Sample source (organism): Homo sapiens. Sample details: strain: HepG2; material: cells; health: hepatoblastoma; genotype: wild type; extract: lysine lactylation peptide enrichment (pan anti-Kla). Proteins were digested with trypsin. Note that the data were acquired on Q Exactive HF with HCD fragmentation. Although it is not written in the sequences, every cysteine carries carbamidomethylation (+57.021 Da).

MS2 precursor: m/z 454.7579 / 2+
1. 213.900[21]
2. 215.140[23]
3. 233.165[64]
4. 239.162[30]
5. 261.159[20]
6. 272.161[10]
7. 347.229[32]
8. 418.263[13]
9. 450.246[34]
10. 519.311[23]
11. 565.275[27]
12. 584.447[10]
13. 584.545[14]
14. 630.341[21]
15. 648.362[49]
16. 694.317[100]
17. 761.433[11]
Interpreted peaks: 233.165 a2; 261.159 b2; 272.161 AK(+72.02) internal; 347.229 y2; 418.263 y3; 519.311 y4; 630.341 y5-H2O; 648.362 y5; 761.433 y6
Possible identities:
1. FLETAK(+72.02)K (85%)
2. FLETAKK(+72.02) (5%)
The peaks do not settle the modification site.
Formula: C42H69N9O13
Calculated monoisotopic mass: 907.5015 Da
Precursor error: -0.3 ppm
Bonds covered: 5 of 6
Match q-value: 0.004
Residues whose order the peaks leave open: K6-K7